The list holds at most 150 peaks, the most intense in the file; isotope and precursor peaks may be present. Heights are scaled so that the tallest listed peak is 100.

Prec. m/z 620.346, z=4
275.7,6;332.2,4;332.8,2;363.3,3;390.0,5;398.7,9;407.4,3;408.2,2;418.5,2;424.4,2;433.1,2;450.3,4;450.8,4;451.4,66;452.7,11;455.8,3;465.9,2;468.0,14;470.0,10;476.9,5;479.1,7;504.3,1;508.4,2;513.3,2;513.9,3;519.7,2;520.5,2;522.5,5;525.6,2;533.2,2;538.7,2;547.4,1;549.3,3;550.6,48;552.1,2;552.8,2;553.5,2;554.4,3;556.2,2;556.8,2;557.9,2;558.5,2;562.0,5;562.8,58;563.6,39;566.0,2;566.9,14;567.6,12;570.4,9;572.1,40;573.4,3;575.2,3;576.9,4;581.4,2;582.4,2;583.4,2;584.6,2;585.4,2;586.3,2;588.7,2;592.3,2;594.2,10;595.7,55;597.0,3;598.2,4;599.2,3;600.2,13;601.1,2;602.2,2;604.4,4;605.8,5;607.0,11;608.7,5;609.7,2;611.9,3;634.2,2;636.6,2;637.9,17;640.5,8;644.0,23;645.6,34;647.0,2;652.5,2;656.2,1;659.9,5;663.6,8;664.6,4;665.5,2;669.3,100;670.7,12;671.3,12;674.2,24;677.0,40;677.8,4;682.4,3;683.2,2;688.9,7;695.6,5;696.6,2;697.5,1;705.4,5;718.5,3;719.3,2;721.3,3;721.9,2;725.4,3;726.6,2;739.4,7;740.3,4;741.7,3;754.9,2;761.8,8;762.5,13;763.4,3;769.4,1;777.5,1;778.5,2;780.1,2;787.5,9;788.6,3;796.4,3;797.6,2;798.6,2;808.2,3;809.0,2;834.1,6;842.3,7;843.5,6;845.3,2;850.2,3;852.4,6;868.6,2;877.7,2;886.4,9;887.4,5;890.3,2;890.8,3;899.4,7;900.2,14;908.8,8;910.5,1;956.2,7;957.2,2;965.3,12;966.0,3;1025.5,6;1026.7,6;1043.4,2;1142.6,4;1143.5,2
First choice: (+304.21)-LYNTC(+57.02)SVFGPDGSLLVK(+304.21) (prob. 99%)
PTMs: a TMTpro tag on the N-terminus, carbamidomethylation on C5 and a TMTpro tag on K17 | Molecular formula: C100[13C]14H182N22[15N]4O32S | Backbone bonds with an ion: 7 of 16 | Order not shown by the fragments: L1-T4, C5-V7, P10-L14
Fragment assignments: 451.4: y1, 550.6: y2, 566.9: y8++, 595.7: y9++, 645.6: b8++, 663.6: y3, 664.6: y3 13C, 669.3: y10++, 674.2: b9++, 796.4: b4, 908.8: b14++, 965.3: b15++, 1142.6: b7, 1143.5: b7 13C

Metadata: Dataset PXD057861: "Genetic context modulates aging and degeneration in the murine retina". This one is from Mus musculus. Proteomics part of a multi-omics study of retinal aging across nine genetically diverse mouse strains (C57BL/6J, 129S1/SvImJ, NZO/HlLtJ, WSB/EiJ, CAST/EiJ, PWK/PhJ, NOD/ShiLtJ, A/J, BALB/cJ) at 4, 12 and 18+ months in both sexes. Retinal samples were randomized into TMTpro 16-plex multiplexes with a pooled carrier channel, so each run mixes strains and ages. The sample: material: retina; mixed conditions: nine mouse strains at 4, 12 and 18 months, both sexes, plus pooled carrier channel. The digest was prepared with trypsin. Measured on Orbitrap Eclipse (CID). Fragments were measured at unit resolution, so match them within 0.5 m/z.